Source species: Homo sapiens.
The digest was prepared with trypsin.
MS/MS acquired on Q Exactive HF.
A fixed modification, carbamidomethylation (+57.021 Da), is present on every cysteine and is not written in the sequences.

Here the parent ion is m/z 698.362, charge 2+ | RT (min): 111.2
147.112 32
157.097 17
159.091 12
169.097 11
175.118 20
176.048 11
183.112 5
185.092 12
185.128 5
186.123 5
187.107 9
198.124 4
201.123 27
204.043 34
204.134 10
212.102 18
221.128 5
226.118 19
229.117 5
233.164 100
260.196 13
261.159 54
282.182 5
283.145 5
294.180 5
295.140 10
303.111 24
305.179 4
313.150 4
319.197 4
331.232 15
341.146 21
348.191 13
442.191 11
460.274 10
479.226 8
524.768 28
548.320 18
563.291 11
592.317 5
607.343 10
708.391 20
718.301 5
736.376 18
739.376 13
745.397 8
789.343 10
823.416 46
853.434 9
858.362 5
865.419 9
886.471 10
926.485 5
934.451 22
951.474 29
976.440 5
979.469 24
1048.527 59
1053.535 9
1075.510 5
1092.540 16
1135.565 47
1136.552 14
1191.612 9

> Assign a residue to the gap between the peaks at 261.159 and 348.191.
The peaks are 87.032 apart, matching serine (S) with residue mass 87.032.

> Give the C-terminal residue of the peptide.
The residue is lysine (K).

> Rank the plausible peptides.
#1 FLSPQDTFEALK: 0.99

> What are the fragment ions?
[(147.112, "y1"), (260.196, "y2"), (331.232, "y3"), (460.274, "y4"), (607.343, "y5"), (708.391, "y6"), (823.416, "y7"), (951.474, "y8"), (1048.527, "y9"), (524.768, "y9++"), (1135.565, "y10"), (261.159, "b2"), (348.191, "b3"), (934.451, "y8-NH3"), (233.164, "a2"), (157.097, "internal-SP-CO"), (183.112, "internal-LS-H2O"), (185.092, "internal-SP"), (185.128, "internal-AL"), (198.124, "internal-PQ-CO"), (201.123, "internal-LS"), (226.118, "internal-PQ"), (295.140, "internal-SPQ-H2O"), (313.150, "internal-SPQ"), (341.146, "internal-PQD"), (442.191, "internal-PQDT"), (718.301, "internal-PQDTFE")]

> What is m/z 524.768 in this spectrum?
m/z 524.768 is due to y9++, that is, the last 9 residues (PQDTFEALK), charge 2+.

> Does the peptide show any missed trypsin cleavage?
It has none.

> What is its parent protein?
RNA-binding protein 12 (RBM12, Q9NTZ6), residues 350 to 361.

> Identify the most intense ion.
m/z 233.164 = a2; the first 2 residues (FL), charge 1+, minus CO.